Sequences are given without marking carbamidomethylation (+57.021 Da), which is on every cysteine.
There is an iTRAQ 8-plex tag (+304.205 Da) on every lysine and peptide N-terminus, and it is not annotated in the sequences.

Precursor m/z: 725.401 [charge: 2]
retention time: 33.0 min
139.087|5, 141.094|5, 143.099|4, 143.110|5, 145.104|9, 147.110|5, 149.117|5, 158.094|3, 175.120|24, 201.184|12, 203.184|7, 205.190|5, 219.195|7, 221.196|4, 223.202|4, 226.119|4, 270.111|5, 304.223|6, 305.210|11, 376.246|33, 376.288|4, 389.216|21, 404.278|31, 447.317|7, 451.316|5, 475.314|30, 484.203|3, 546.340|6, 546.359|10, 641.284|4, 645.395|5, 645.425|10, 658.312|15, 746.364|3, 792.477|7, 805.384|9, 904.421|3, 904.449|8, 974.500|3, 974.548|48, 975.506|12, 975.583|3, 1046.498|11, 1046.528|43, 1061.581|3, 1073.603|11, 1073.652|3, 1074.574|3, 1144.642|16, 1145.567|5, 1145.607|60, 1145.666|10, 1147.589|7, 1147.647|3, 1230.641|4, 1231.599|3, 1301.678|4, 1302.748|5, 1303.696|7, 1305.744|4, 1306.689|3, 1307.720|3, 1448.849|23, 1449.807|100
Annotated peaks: 175.120 -> y1, 389.216 -> y3, 658.312 -> y6, 805.384 -> y7, 904.449 -> y8, 975.506 -> y9, 1046.528 -> y10, 404.278 -> b1, 475.314 -> b2, 546.359 -> b3, 645.425 -> b4, 792.477 -> b5, 1061.581 -> b8, 158.094 -> y1-NH3, 641.284 -> y6-NH3, 376.288 -> a1, 447.317 -> a2, 1449.807 -> prec, 270.111 -> int PGD, 484.203 -> int PGDVD
Sequence: VAAVFPGDVDR
Confidence in the match: 0.99
Calculated mass: 1448.7930 Da | Intensity explained: 47% | Bonds covered: 7 of 10 | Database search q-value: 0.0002 | Source protein: Alpha-1,4 glucan phosphorylase (PYGM, A0ABI8AR59) | Position in protein: 415-425 | Organism: Felis catus | Observed mass: 1448.787 Da | Residues the ladder does not order: P6-D8, V9-D10

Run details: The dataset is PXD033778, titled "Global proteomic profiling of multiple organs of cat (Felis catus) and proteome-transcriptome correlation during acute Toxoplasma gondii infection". Source species: Felis catus. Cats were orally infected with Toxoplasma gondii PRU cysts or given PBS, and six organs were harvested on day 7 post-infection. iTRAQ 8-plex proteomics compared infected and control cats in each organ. Experimental condition: time: 7 days post-infection. The digestion used trypsin. Mass spectrometer used: TripleTOF 5600.